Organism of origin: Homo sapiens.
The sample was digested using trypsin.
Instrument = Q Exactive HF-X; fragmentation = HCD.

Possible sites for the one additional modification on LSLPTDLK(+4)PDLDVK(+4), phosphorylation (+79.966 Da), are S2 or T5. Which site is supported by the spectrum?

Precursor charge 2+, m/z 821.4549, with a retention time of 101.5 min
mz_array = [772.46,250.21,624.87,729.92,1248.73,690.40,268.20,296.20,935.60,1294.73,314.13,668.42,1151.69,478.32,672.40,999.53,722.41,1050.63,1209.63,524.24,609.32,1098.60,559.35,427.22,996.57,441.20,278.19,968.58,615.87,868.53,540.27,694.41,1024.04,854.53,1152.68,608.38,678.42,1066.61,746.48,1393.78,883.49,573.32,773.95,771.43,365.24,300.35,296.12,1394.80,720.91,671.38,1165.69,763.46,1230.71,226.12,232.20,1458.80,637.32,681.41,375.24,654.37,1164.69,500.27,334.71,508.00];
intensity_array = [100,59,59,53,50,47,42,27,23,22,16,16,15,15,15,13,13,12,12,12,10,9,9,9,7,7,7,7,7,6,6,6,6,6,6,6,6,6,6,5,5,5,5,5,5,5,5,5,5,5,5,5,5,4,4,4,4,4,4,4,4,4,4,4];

Answer: S2 (LS(ph)LPTDLK(+4)PDLDVK(+4)). It is S2, and not T5, that fits y11 2+ at 624.87, y10 at 1151.69 and y11 at 1248.73.

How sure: 99%
Peak labels: 772.46 parent-H3PO4 2+; 250.21 y2; 624.87 y11 2+; 1248.73 y11; 690.40 y6; 296.20 b3-H3PO4; 935.60 y8; 1294.73 b12-H3PO4; 314.13 PTD internal; 1151.69 y10; 478.32 y4; 722.41 b7-H3PO4; 1050.63 y9; 609.32 b6-H3PO4; 427.22 LPTD internal; 441.20 PDLD internal; 615.87 y11-H2O 2+; 540.27 PDLDV internal; 854.53 b8-H3PO4; 1066.61 b10-H3PO4; 365.24 y3; 296.12 PTD-H2O internal; 1230.71 y11-H2O; 232.20 y2-H2O; 681.41 y12 2+